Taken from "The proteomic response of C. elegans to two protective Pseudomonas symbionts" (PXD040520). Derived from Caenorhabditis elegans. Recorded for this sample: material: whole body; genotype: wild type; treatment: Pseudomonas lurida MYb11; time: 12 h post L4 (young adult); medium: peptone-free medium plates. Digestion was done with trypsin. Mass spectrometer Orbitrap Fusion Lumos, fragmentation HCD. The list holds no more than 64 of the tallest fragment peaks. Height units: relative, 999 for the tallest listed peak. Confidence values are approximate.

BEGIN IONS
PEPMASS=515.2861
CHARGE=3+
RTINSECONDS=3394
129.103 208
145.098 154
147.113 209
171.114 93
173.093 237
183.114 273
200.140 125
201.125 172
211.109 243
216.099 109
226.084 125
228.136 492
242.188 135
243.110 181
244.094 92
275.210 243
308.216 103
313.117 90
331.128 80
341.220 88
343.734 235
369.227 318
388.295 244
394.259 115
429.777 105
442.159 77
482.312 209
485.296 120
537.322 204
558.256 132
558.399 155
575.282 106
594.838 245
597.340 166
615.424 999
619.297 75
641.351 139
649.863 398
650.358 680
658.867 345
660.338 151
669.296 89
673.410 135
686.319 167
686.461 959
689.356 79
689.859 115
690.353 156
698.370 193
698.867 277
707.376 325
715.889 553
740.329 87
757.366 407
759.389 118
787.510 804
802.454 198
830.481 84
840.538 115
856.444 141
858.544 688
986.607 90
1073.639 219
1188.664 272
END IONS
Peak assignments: y1 +K 147.113 | y2 +K 275.210 | y3 +L 388.295 | y5 +GI 558.399 | y6 +G 615.424 | y6²⁺ 308.216 | y7 +A 686.461 | y7²⁺ 343.734 | y8 +T 787.510 | y8²⁺ 394.259 | y9 +A 858.544 | y9²⁺ 429.777 | y10 +Q 986.607 | y11 +S 1073.639 | y11²⁺ 537.322 | y12 +D 1188.664 | y12²⁺ 594.838 | y13²⁺ +Q 658.867 | y14²⁺ +N 715.889 | b2 +LN 228.136 | b5 +QDS 558.256 | b6 +Q 686.319 | y1-H2O 129.103 | y9-H2O 840.538 | y10-NH3²⁺ 485.296 | y13-H2O²⁺ 649.863 | y13-NH3²⁺ 650.358 | y14-NH3²⁺ 707.376 | b2-NH3 211.109 | b7-NH3 740.329 | a2 200.140 | int(AT-CO) 145.098 | int(GI) 171.114 | int(AT) 173.093 | int(SQ) 216.099 | int(LK) 242.188 | int(NQ) 243.110 | int(QD) 244.094 | int(QDS-H2O) 313.117 | int(QDS) 331.128 | int(GGIL) 341.220
Sequences that fit:
#1 LNQDSQATAGGILKK - very strong
Modifications: none; Mass error: -0.1 ppm; Matched intensity: 75%; Bonds covered: 13 of 14; Observed mass: 1542.836 Da